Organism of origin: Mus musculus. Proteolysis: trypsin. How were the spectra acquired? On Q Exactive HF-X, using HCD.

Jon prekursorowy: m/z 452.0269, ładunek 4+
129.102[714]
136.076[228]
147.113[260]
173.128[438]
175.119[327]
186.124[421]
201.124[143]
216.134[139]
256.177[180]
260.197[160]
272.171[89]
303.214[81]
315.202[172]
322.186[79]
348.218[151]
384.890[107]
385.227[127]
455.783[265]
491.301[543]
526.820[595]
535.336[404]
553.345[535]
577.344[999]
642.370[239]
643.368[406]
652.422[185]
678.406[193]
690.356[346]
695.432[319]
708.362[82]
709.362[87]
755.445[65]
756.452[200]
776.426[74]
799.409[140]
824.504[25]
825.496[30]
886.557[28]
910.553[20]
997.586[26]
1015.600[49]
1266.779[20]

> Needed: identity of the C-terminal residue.
Residue: arginine (R).

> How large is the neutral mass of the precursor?
The expression (m/z − 1.00728) × 4 evaluates to 1804.078 Da.

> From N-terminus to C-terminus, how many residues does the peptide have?
It contains 17 residues.

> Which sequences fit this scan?
RVPVTVTAASKPGLRPR
How sure: high, 99%

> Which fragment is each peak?
  175.119 y1
  272.171 y2
  695.432 y6
  348.218 y6++
  910.553 y8
  455.783 y8++
  491.301 y9++
  526.820 y10++
  577.344 y11++
  256.177 b2
  553.345 b5
  824.504 b8
  678.406 y6-NH3
  535.336 b5-H2O
  173.128 internal VT-CO
  201.124 internal VT
  216.134 internal SK

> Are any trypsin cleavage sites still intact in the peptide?
The missed-cleavage count is 1, with no cut after R1.